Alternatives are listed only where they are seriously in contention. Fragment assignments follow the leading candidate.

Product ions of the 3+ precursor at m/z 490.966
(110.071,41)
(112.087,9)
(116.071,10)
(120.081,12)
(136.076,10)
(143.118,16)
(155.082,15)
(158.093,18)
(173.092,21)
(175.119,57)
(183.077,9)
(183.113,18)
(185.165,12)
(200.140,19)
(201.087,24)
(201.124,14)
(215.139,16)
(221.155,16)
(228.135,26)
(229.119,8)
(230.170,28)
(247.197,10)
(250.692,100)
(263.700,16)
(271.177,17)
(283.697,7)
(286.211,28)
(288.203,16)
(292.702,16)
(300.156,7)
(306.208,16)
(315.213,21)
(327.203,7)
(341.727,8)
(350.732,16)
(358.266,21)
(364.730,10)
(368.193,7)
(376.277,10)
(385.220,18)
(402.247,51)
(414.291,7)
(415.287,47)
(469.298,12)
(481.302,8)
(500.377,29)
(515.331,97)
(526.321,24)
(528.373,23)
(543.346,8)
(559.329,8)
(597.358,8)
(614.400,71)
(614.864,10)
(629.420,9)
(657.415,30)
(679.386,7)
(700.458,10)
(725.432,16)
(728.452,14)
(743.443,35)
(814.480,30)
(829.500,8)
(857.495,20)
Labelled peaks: Imm-R-NH3 at 112.087, y1-NH3 at 158.093, int. EA-CO at 173.092, y1 at 175.119, int. EA-H2O at 183.077, int. IN-CO at 200.140, int. EA at 201.087, int. EV-CO at 201.124, int. IN at 228.135, int. EV at 229.119, tag ion at 230.170, y2-NH3 at 271.177, y2 at 288.203, int. GIE at 300.156, int. VIN at 327.203, b5(2+) at 364.730, y3-NH3 at 385.220, y3 at 402.247, b2 at 415.287, a3 at 500.377, y4 at 515.331, b8-H2O(2+) at 526.321, b3 at 528.373, y5 at 614.400, a4 at 629.420, b4 at 657.415, a5 at 700.458, y6-H2O at 725.432, b5 at 728.452, y6 at 743.443, y7 at 814.480, a6 at 829.500, b6 at 857.495
Rank 1: K[+229.1629]GIEAEVINLR
Est. probability: 95%
Lower-ranked matches: [+229.1629]-KGIEAEVINLR (confidence 5%)
Same sequence; the site is what is uncertain.
Modifications: a TMT 6/10/11-plex tag on K1 | Elemental formula: C62[13C]4H116N17[15N]O19 | Calculated monoisotopic mass: 1469.8769 Da | Share of listed intensity explained: 62% | Backbone bonds with an ion: 9 of 10 | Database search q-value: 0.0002 | Organism: Drosophila melanogaster | Order not fixed by the main ion series: K1-G2

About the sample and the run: In terms of species, the sample is from Drosophila melanogaster. Enzymatic digestion was performed using trypsin. Dissociation method: HCD.